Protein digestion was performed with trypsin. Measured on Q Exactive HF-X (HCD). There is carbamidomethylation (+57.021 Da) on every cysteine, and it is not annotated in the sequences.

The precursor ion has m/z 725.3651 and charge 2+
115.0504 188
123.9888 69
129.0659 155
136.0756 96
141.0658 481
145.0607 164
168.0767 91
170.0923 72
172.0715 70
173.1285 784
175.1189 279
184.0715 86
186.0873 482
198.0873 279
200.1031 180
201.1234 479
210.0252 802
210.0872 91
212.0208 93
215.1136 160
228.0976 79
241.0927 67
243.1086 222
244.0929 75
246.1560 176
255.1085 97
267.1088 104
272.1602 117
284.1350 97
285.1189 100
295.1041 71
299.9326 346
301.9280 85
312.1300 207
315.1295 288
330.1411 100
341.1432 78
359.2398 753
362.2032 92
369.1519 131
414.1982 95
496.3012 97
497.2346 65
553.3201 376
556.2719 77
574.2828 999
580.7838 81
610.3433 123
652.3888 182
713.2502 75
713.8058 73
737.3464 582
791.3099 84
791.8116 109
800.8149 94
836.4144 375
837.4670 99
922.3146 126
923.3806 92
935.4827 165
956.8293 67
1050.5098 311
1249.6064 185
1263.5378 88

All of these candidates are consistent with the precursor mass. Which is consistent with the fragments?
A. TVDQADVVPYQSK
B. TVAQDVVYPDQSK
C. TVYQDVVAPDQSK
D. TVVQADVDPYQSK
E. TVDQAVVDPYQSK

B fits best.

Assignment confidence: 0.99
What each peak is: Imm-Y = 136.0756, a2+ = 173.1285, b2+ = 201.1234, b3+ = 272.1602, int AQD = 315.1295, int PDQ = 341.1432, y3+ = 362.2032, int VAQD = 414.1982, b5-H2O+ = 497.2346, y5-H2O+ = 556.2719, y5+ = 574.2828, y10-H2O++ = 580.7838, y6+ = 737.3464, y7+ = 836.4144, y8+ = 935.4827, y9+ = 1050.5098, y11+ = 1249.6064